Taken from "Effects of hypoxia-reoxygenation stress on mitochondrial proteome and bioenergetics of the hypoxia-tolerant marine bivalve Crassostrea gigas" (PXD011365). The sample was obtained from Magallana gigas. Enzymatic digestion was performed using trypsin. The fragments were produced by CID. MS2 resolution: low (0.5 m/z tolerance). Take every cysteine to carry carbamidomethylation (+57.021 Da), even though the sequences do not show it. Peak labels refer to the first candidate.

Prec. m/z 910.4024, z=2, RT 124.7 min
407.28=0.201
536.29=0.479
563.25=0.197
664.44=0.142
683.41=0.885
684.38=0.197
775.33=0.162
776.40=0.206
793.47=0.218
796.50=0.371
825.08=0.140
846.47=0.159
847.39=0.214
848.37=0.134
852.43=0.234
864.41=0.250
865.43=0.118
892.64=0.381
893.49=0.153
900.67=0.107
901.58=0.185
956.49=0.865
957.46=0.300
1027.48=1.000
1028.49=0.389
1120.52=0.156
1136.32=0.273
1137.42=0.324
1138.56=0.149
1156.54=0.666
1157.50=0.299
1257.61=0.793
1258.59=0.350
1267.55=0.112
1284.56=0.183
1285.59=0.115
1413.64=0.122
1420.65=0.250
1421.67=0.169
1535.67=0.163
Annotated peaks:
  1027.48 y8+
  683.41 y5+
  956.49 y7+
  1257.61 y10+
  1156.54 y9+
  536.29 y4+
  1028.49 y8+ M+1
  796.50 y6+
  1258.59 y10+ M+1
  1137.42 b10+
  957.46 y7+ M+1
  1157.50 y9+ M+1
  864.41 b8+
  1420.65 y11+
  793.47 b7+
  847.39 b8-NH3+
  776.40 b7-NH3+
  407.28 y3+
  684.38 y5+ M+1
  563.25 b5+
  901.58 p-H2O++
  1284.56 b11+
  1421.67 y11+ M+1
  1535.67 y12+
  775.33 b7-H2O+
  846.47 b8-H2O+
  1120.52 b10-NH3+
  664.44 b6+
  825.08 y13++
  848.37 b8-NH3+ M+1
  1413.64 b12+
  865.43 b8+ M+1
  1285.59 b11+ M+1
  1267.55 b11-NH3+
Assignment: GNLDYTEACIFETMR [very strong]
Molecular formula: C77H118N20O27S2 | Calculated mass: 1818.7917 Da | Precursor mass error: -0.8 ppm | Explained intensity: 89% | Cleavages seen: 11 of 14 | Order taken from the database: G1-N2, T13-R15